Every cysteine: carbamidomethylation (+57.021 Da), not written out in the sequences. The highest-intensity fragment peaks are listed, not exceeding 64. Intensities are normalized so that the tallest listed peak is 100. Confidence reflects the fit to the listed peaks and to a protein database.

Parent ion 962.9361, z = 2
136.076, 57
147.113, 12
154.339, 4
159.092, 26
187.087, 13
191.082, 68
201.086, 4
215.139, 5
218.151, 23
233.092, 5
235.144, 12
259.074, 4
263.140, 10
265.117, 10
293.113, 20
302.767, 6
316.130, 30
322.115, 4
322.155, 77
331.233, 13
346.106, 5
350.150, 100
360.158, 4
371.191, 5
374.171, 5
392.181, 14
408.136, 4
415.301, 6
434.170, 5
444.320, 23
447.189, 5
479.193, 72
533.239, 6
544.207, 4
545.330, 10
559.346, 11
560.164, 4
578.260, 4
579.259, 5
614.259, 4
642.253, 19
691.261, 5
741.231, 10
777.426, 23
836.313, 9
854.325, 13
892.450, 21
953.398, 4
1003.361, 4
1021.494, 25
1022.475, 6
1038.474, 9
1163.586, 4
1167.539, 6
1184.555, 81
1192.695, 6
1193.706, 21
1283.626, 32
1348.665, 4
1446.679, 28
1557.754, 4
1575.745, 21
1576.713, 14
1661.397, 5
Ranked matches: {"YWEYVYEDSMDLIAK": "almost certain"}
Modified residues: none | Calculated mass: 1923.8601 Da | Mass error: -1.3 ppm | Explained intensity: 73% | Backbone bonds with an ion: 12 of 14 | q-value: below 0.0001 | Residues the ladder does not order: Y1-W2, S9-M10
Fragment matches: imm. Y at 136.076, y1 at 147.113, imm. W at 159.092, y2 at 218.151, int(YV-CO) at 235.144, int(YV) at 263.140, int(EY-CO) at 265.117, int(EY) at 293.113, int(WE) at 316.130, a2 at 322.155, y3 at 331.233, b2 at 350.150, int(MDL) at 360.158, int(EYV-H2O) at 374.171, int(EYV) at 392.181, y4 at 444.320, int(SMDL) at 447.189, b3 at 479.193, y5 at 559.346, int(WEYV) at 578.260, a4 at 614.259, b4 at 642.253, y7 at 777.426, y8 at 892.450, y9 at 1021.494, y10-NH3 at 1167.539, y10 at 1184.555, y11 at 1283.626, y12 at 1446.679, y13 at 1575.745

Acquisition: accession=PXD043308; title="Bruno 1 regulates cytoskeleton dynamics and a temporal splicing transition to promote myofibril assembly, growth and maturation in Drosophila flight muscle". The analysed material came from Drosophila melanogaster. The proteins had been digested by trypsin. The instrument in this experiment was Q Exactive HF; ions were fragmented by HCD.